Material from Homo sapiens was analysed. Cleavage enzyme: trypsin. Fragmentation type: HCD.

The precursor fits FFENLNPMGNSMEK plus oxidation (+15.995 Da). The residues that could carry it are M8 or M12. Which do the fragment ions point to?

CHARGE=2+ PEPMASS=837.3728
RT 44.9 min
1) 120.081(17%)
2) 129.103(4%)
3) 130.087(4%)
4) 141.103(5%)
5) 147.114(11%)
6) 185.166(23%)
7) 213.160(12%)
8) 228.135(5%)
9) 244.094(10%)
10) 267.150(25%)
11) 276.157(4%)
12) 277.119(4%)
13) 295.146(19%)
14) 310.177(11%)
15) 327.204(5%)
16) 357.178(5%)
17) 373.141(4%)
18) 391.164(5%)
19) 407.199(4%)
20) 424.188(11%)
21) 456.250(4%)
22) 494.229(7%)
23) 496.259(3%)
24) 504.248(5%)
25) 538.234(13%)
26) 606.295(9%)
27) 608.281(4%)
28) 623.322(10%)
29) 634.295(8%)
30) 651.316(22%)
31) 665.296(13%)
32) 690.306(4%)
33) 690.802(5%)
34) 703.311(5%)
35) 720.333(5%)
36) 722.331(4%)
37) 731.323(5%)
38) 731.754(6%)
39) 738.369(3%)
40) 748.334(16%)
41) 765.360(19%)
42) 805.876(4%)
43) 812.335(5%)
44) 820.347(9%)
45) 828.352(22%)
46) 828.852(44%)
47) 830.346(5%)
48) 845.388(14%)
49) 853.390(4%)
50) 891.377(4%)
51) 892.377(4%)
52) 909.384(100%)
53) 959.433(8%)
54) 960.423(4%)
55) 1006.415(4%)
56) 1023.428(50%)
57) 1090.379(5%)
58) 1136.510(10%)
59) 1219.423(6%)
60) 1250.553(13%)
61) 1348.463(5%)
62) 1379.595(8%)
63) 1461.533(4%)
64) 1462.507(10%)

Position of the modification: M8. Written out: FFENLNPM(+15.99)GNSMEK. The fragment evidence, y4 at 494.229, y5 at 608.281 and y6 at 665.296, agrees with M8 but not with M12.

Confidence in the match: 0.99
Annotation: 147.11 (y1), 276.16 (y2), 407.20 (y3), 494.23 (y4), 608.28 (y5), 665.30 (y6), 812.34 (y7), 909.38 (y8), 1023.43 (y9), 1136.51 (y10), 1250.55 (y11), 1379.60 (y12), 690.31 (y12++), 295.15 (b2), 424.19 (b3), 538.23 (b4), 651.32 (b5), 765.36 (b6), 129.10 (y1-H2O), 130.09 (y1-NH3), 891.38 (y8-H2O), 959.43 (y9-CH4SO), 1006.42 (y9-NH3), 634.30 (b5-NH3), 748.33 (b6-NH3), 845.39 (b7-NH3), 267.15 (a2), 623.32 (a5), 828.85 (parent-NH3++), 228.14 (int. NL), 244.09 (int. EN), 277.12 (int. FE), 357.18 (int. ENL), 391.16 (int. FEN), 504.25 (int. FENL), 120.08 (immonium F), 690.80 (y12++ 13C), 892.38 (y8-H2O 13C)